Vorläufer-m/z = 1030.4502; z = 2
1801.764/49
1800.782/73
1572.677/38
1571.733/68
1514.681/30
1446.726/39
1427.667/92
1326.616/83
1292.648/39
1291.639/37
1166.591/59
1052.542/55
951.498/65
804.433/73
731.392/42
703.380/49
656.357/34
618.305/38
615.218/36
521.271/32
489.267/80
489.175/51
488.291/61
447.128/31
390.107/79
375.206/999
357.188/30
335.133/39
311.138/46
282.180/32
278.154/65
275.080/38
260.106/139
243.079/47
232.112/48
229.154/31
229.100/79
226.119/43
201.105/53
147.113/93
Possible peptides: {"VC[+57.0215]GGDGSTC[+57.0215]NTFTNTIPMK": "firm"}
Modifications: carbamidomethylation on C2 and carbamidomethylation on C9
Calculated mass: 2058.8809 Da
Precursor error: +2.4 ppm
Matched intensity: 77%
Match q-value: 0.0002
Protein match: Papilin (PSYICH_LOCUS11658, A0A9P0D704)
Location: 244-262
Taxon: Psylliodes chrysocephalus
Order taken from the database: V1-C2, G3-D5, N14-T15
Identified fragments:
1801.764/49 (?)
1800.782/73 (y17)
1572.677/38 (?)
1571.733/68 (y14)
1514.681/30 (y13)
1446.726/39 (?)
1427.667/92 (y12)
1326.616/83 (y11)
1292.648/39 (?)
1291.639/37 (?)
1166.591/59 (y10)
1052.542/55 (y9)
951.498/65 (y8)
804.433/73 (y7)
731.392/42 (?)
703.380/49 (y6)
656.357/34 (?)
618.305/38 (?)
615.218/36 (b7-18)
521.271/32 (?)
489.267/80 (?)
489.175/51 (b5)
488.291/61 (y4)
447.128/31 (?)
390.107/79 (C[+57.0215]GGD internal)
375.206/999 (y3)
357.188/30 (?)
335.133/39 (?)
311.138/46 (?)
282.180/32 (?)
278.154/65 (y2)
275.080/38 (C[+57.0215]N internal)
260.106/139 (b2)
243.079/47 (?)
232.112/48 (a2)
229.154/31 (?)
229.100/79 (PM internal)
226.119/43 (?)
201.105/53 (PM-28 internal)
147.113/93 (y1)

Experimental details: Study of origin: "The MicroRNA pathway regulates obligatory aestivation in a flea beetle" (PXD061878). Origin (species): Psylliodes chrysocephalus. The sample: material: whole body, adult females (pool of 4). Proteolysis was carried out with trypsin. Tandem mass spectra were obtained on Q Exactive by means of HCD fragmentation.